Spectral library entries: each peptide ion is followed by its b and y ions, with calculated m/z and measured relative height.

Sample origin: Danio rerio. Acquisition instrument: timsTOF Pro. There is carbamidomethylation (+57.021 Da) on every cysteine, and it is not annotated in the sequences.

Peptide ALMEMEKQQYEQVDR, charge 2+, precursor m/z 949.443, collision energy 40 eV
290.146, 829 (y2)
389.214, 565 (y3)
445.212, 886 (b4)
517.273, 170 (y4)
576.252, 659 (b5)
646.315, 999 (y5)
705.295, 829 (b6)
809.379, 415 (y6)
833.390, 528 (b7)
937.437, 848 (y7)
961.448, 434 (b8)
1065.496, 773 (y8)
1193.591, 189 (y9)
1322.634, 792 (y10)
1453.674, 207 (y11)

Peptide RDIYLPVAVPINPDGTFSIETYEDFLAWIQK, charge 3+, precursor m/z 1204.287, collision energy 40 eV
272.135, 19 (b2)
275.171, 75 (y2)
379.713, 20 (b6^2)
385.219, 24 (b3)
388.255, 254 (y3)
429.248, 30 (b7^2)
464.766, 82 (b8^2)
514.300, 74 (b9^2)
548.283, 48 (b4)
562.827, 36 (b10^2)
574.335, 319 (y4)
619.369, 41 (b11^2)
645.372, 190 (y5)
656.832, 12 (y10^2)
661.367, 153 (b5)
676.390, 40 (b12^2)
707.356, 17 (y11^2)
724.917, 22 (b13^2)
758.420, 16 (b6)
758.456, 51 (y6)
771.877, 5 (y12^2)
782.430, 5 (b14^2)
810.941, 4 (b15^2)
828.419, 19 (y13^2)
857.488, 35 (b7)
861.465, 12 (b16^2)
871.935, 18 (y14^2)
905.524, 41 (y7)
928.525, 30 (b8)
934.999, 88 (b17^2)
945.470, 33 (y15^2)
978.515, 5 (b18^2)
995.993, 9 (y16^2)
1020.551, 5 (y8)
1024.504, 24 (y17^2)
1027.594, 999 (b9)
1035.057, 47 (b19^2)
1099.578, 40 (b20^2)
1130.544, 33 (y19^2)
1149.594, 40 (y9)
1150.102, 67 (b21^2)
1187.566, 18 (y20^2)
1231.634, 15 (b22^2)
1237.730, 21 (b11)
1292.634, 254 (y22^2)
1296.155, 11 (b23^2)
1312.657, 27 (y10)
1342.168, 27 (y23^2)
1351.773, 33 (b12)
1353.668, 9 (b24^2)
1377.687, 15 (y24^2)
1413.705, 11 (y11)
1427.203, 14 (b25^2)
1427.221, 22 (y25^2)
1475.747, 36 (y26^2)
1483.745, 20 (b26^2)
1519.263, 15 (b27^2)
1532.289, 5 (y27^2)
1542.747, 10 (y12)
1563.853, 4 (b14)
1612.303, 37 (b28^2)
1613.821, 25 (y28^2)
1620.874, 9 (b15)
1655.832, 18 (y13)
1668.845, 17 (b29^2)
1670.363, 11 (y29^2)

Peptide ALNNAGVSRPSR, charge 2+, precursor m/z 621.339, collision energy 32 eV
299.171, 666 (b3)
359.204, 958 (y3)
413.214, 270 (b4)
484.251, 999 (b5)
515.305, 94 (y4)
541.273, 531 (b6)
602.337, 479 (y5)
640.341, 114 (b7)
701.405, 343 (y6)
758.427, 552 (y7)
829.464, 406 (y8)
883.474, 479 (b9)
943.507, 552 (y9)
1057.550, 260 (y10)
1067.559, 94 (b11)

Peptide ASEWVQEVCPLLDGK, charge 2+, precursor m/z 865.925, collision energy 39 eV
204.134, 551 (y2)
288.119, 625 (b3)
319.161, 821 (y3)
432.245, 999 (y4)
474.198, 514 (b4)
545.329, 112 (y5)
573.267, 318 (b5)
642.382, 215 (y6)
701.325, 112 (b6)
802.413, 654 (y7)
830.368, 196 (b7)
901.481, 635 (y8)
929.436, 439 (b8)
1030.524, 401 (y9)
1089.467, 458 (b9)
1158.582, 271 (y10)
1257.651, 196 (y11)
1299.604, 84 (b11)

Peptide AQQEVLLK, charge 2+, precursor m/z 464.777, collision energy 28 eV
200.103, 180 (b2)
260.197, 340 (y2)
328.162, 188 (b3)
373.281, 307 (y3)
457.204, 221 (b4)
472.349, 274 (y4)
556.273, 172 (b5)
601.392, 459 (y5)
669.357, 151 (b6)
729.451, 999 (y6)
857.509, 246 (y7)

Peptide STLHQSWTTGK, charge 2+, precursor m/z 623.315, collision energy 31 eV
302.171, 999 (b3)
305.182, 392 (y3)
406.230, 511 (y4)
439.230, 571 (b4)
567.289, 357 (b5)
592.309, 535 (y5)
654.321, 511 (b6)
679.341, 559 (y6)
807.400, 583 (y7)
840.400, 595 (b7)
941.448, 440 (b8)
944.458, 583 (y8)
1099.517, 119 (b10)

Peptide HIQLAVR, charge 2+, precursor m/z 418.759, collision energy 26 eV
251.150, 133 (b2)
274.187, 55 (y2)
345.224, 81 (y3)
379.209, 140 (b3)
458.309, 309 (y4)
492.293, 161 (b4)
563.330, 215 (b5)
586.367, 800 (y5)
662.398, 50 (b6)
699.451, 999 (y6)

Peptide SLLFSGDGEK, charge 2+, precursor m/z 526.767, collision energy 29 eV
201.123, 117 (b2)
276.155, 81 (y2)
314.207, 150 (b3)
333.177, 343 (y3)
448.204, 109 (y4)
461.276, 43 (b4)
505.225, 262 (y5)
592.257, 999 (y6)
739.326, 528 (y7)
852.410, 324 (y8)